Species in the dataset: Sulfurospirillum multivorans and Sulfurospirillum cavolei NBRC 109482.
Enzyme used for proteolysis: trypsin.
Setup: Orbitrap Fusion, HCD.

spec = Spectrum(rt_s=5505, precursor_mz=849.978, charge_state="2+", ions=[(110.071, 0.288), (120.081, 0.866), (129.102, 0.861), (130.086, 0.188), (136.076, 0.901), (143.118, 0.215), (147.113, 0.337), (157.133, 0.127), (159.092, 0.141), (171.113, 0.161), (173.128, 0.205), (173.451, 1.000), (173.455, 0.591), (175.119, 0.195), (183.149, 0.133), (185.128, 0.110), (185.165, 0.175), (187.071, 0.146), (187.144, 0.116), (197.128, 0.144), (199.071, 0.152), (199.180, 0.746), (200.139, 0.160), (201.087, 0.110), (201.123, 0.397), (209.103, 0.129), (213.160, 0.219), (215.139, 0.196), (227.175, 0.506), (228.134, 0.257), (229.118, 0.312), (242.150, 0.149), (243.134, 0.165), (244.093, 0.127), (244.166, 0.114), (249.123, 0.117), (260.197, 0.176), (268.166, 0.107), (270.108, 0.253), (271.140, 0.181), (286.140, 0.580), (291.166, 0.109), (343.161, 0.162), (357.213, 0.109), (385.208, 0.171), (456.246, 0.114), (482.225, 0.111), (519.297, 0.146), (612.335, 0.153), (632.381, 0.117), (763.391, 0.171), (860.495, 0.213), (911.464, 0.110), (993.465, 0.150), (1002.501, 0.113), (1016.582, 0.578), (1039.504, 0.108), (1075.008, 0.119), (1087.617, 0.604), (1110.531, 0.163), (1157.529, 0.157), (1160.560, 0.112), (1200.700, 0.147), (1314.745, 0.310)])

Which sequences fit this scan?
DLGVNLAGVDIIMQLK (0.99)

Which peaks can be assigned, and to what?
y1-H2O 129.102; y1-NH3 130.086; y1 147.113; a2 201.123; int(AGV) 228.134; b2 229.118; int(LAG) 242.150; y2 260.197; int(GVN) 271.140; b3 286.140; int(AGVD) 343.161; a4 357.213; b4 385.208; b5-NH3 482.225; y4 519.297; b6 612.335; y5 632.381; y7 860.495; y9 1016.582; y10 1087.617; y11 1200.700; y12 1314.745

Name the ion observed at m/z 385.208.
What appears at m/z 385.208 is b4, namely the first 4 residues (DLGV), charge 1+.

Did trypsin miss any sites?
It has none.

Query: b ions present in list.
b2, b3, b4 and b6.

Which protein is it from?
MerR family transcriptional regulator (CFH80_01020, A0A2D3W747, Sulfurospirillum cavolei), residues 64 to 79; the same sequence is also encoded elsewhere (other genes: 1).